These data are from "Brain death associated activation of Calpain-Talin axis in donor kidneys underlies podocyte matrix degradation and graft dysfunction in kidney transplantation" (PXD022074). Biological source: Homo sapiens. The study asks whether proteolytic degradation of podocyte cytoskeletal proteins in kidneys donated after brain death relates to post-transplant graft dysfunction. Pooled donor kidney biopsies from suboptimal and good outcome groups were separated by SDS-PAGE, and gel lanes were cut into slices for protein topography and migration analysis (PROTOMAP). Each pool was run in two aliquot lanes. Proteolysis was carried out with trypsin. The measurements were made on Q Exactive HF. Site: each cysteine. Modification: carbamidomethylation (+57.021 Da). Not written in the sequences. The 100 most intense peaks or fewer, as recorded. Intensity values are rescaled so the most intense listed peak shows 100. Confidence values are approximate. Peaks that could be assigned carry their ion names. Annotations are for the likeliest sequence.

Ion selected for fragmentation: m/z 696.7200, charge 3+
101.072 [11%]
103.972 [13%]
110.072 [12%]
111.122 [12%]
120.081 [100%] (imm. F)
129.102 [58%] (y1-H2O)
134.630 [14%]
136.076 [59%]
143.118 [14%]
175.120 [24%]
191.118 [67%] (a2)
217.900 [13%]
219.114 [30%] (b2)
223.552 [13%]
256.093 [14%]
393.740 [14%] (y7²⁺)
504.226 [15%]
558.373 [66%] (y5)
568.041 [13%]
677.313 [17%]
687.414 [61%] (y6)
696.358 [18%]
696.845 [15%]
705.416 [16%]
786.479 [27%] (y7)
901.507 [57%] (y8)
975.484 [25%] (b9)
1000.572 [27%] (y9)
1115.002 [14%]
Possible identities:
1) FAANINKESIVDVEGVVRK (strong, 90%)
Mods: none; Molecular formula: C92H154N26O29; Explained intensity: 63%; Backbone bonds with an ion: 7 of 18; Protein: Aspartate--tRNA ligase, cytoplasmic (DARS1, P14868); Location: 104-122; Order not shown by the fragments: F1-A2, A3-S9, G15-K19